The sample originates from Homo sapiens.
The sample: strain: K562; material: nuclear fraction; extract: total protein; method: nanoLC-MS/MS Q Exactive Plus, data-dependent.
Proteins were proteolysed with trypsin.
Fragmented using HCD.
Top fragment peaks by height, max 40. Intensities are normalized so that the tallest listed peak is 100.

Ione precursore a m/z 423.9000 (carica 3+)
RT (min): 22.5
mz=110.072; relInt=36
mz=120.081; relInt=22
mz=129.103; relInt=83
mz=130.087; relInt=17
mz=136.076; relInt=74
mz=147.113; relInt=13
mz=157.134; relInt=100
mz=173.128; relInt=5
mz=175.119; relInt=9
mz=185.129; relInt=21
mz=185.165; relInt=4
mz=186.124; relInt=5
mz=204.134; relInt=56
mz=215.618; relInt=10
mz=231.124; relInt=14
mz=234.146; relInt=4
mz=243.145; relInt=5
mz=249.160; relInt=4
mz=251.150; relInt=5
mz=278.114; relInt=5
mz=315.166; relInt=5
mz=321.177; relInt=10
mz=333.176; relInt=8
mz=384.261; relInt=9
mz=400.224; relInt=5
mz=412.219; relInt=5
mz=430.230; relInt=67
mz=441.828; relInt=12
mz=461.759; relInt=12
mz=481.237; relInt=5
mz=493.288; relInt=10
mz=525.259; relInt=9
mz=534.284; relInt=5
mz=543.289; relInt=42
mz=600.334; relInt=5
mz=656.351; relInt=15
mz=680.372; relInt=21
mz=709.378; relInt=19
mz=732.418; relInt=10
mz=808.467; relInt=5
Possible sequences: {"ALYNKHLPEGK": 0.90}
Formula: C58H92N16O16; Precursor error: -7.5 ppm; Cleavages seen: 9 of 10; Protein: Protein RRP5 homolog (PDCD11, Q14690); Species: Homo sapiens; Order not shown by the fragments: H6-L7
Fragment annotation: 157.134 [a2] | 129.103 [y1-H2O] | 136.076 [Imm-Y] | 430.230 [y4] | 204.134 [y2] | 543.289 [y9^2+] | 110.072 [Imm-H] | 680.372 [y6] | 185.129 [b2] | 709.378 [b6-H2O] | 130.087 [y1-NH3] | 147.113 [y1] | 461.759 [y8^2+] | 215.618 [y4^2+] | 493.288 [internal NKHL] | 333.176 [y3] | 412.219 [y4-H2O] | 186.124 [y2-H2O] | 243.145 [internal NK] | 400.224 [y10^3+] | 534.284 [y9-H2O^2+] | 278.114 [internal YN] | 251.150 [internal HL] | 808.467 [y7] | 315.166 [y3-H2O]